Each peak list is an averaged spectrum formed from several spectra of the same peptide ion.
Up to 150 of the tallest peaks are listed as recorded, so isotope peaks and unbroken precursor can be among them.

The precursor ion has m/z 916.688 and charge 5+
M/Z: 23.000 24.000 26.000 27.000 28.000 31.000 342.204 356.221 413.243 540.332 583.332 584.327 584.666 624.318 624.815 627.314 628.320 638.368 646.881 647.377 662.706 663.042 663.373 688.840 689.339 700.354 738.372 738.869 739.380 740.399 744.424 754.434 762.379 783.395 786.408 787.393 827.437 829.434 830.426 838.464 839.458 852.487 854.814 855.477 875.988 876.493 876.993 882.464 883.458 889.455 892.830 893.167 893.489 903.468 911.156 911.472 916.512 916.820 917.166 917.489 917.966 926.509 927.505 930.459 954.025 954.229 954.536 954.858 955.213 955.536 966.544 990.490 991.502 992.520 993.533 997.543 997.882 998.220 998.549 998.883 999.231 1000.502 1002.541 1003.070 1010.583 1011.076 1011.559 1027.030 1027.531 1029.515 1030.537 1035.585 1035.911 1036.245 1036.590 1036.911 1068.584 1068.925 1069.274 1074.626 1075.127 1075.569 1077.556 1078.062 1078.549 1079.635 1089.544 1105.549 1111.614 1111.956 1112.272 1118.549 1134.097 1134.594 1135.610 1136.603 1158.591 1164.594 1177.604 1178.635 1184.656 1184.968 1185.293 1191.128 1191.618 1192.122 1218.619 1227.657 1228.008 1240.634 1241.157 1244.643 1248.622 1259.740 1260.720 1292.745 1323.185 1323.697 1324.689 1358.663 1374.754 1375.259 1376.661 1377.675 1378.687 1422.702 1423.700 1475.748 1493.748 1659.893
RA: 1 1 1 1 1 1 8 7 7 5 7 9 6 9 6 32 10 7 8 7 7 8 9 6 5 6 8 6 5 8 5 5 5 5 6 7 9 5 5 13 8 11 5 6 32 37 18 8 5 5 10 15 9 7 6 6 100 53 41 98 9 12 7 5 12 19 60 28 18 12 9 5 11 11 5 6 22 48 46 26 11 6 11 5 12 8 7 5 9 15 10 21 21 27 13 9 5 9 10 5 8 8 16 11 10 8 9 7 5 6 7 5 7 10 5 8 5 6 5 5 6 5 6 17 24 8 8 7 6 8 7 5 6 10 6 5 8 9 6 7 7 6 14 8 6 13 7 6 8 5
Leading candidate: LDIATGETVEFAEVLMIANGEEVKIGVPFVDGGVIKAEVVAHGR (probable, 90%)
Mods: none | Elemental formula: C205H332N52O64S | Calculated mass: 4578.4044 Da | Explained intensity: 36% | Order taken from the database: L1-I3, T5-E7, T8-E10, F11-A12, M16-A18, G20-V23, G26-V27, P28-D31, G32-V34, A37-E38, V39-R44
Fragment annotation:
b3 342.204
b4 413.243
y10++ 540.332
y17+++ 584.327
y17+++ isotope 584.666
y6 638.368
y13++ 646.881
y13++ isotope 647.377
b7 700.354
b8-H2O 783.395
y8 838.464
y8 isotope 839.458
y25+++ 854.814
y17++ 875.988
y17++ isotope 876.493
y17++ 2nd isotope 876.993
b9-H2O 882.464
b9-H2O isotope 883.458
y26+++ 892.830
y26+++ isotope 893.167
y26+++ 2nd isotope 893.489
y19++ 954.025
y9 966.544
y29+++ 997.882
y29+++ isotope 998.220
y29+++ 2nd isotope 998.549
y29+++ 3rd isotope 998.883
y20++ 1010.583
y20++ isotope 1011.076
b10 1029.515
y30+++ 1035.585
y30+++ isotope 1035.911
y30+++ 2nd isotope 1036.245
y30+++ 3rd isotope 1036.590
y31+++ 1068.584
y31+++ isotope 1068.925
y31+++ 2nd isotope 1069.274
y21++ 1074.626
y21++ isotope 1075.127
y10 1079.635
y32+++ 1111.614
y32+++ isotope 1111.956
b11-H2O 1158.591
y13 1292.745
b13-H2O 1358.663
b13 1376.661
b13 isotope 1377.675
b13 2nd isotope 1378.687
b14 1475.748

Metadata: The origin of the sample is Escherichia coli. Fragmentation method: HCD.